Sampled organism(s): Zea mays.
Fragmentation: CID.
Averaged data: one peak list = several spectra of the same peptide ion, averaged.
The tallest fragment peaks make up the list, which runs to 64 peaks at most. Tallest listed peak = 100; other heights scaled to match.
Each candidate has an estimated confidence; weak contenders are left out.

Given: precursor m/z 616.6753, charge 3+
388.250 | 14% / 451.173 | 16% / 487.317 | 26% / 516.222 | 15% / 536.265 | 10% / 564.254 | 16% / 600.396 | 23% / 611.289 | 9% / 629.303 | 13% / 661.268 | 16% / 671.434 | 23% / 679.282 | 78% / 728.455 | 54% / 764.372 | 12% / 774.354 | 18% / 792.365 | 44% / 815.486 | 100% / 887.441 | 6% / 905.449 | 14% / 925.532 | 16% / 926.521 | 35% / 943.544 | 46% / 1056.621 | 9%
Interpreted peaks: y8 at 815.486, b6 at 679.282, y7 at 728.455, y9 at 943.544, b7 at 792.365, y9-NH3 at 926.521, y4 at 487.317, y5 at 600.396, y6 at 671.434, b7-H2O at 774.354, b5 at 564.254, b4 at 451.173, b6-H2O at 661.268, y9-H2O at 925.532, b8 at 905.449, y3 at 388.250, a7 at 764.372, a5 at 536.265, y10 at 1056.621, b8-H2O at 887.441
Proposed peptides: {"YSEALDILQSGALVQLK": 0.99}
Modified residues: none | Calculated monoisotopic mass: 1847.0040 Da | Intensity explained: 94%